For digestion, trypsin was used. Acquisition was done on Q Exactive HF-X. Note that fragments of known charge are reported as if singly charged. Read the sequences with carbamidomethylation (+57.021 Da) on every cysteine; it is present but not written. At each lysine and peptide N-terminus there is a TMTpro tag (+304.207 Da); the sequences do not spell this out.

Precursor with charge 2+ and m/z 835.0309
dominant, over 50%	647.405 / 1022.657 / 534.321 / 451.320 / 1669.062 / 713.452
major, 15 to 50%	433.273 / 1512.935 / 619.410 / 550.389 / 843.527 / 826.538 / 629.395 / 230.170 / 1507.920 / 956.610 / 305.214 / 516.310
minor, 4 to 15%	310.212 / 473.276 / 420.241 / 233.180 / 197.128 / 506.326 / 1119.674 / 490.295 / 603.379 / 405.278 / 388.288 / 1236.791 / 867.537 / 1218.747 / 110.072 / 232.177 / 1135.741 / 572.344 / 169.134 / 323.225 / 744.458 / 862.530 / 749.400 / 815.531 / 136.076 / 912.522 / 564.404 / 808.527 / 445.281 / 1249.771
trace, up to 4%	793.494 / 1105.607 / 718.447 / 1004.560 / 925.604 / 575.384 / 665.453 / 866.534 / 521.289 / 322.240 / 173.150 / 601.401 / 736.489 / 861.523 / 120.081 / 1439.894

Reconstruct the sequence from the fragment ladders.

The neutral mass calculated from the precursor m/z 835.0309 and charge 2+ is 1668.047 Da.

y ions: C-terminus first, starting mass water plus a proton (19.018):
y1 451.320: +432.302 = K(+304.21)
y2 550.389: +99.069 = V
y3 713.452: +163.063 = Y
y4 826.538: +113.086 = L/I
y5 925.604: +99.066 = V
y6 1022.657: +97.053 = P
y7 1135.741: +113.084 = L/I
y8 1236.791: +101.050 = T
From the last y ion up to MH+: 432.26 = Q with the terminal +304.21

Reading the b ions from the N-terminus, with a proton (1.007) as the start:
b1 433.273: +432.266 = Q with the terminal +304.21
b2 534.321: +101.048 = T
b3 647.405: +113.084 = L/I
b4 744.458: +97.053 = P
b5 843.527: +99.069 = V
b6 956.610: +113.083 = L/I
b7 1119.674: +163.064 = Y
b8 1218.747: +99.073 = V
MH+ - H2O - last b ion: 432.30 = K(+304.21)

Match = QTIPVIYVK, mass (calc.) = 1668.047 Da. Telling L from I takes more than these masses.

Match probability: 99%
Labelled peaks:
m/z 136.076: immonium Y
m/z 169.134: int PV-CO
m/z 197.128: int PV
m/z 305.214: cleaved tag
m/z 310.212: int IPV
m/z 405.278: a_1
m/z 433.273: b_1
m/z 451.320: y_1
m/z 473.276: int PVIY
m/z 506.326: a_2
m/z 516.310: b_2-H2O
m/z 534.321: b_2
m/z 550.389: y_2
m/z 572.344: int PVIYV
m/z 619.410: a_3
m/z 629.395: b_3-H2O
m/z 647.405: b_3
m/z 713.452: y_3
m/z 744.458: b_4
m/z 808.527: y_4-H2O
m/z 815.531: a_5
m/z 826.538: y_4
m/z 843.527: b_5
m/z 925.604: y_5
m/z 956.610: b_6
m/z 1022.657: y_6
m/z 1119.674: b_7
m/z 1135.741: y_7
m/z 1218.747: b_8
m/z 1236.791: y_8
m/z 1669.062: precursor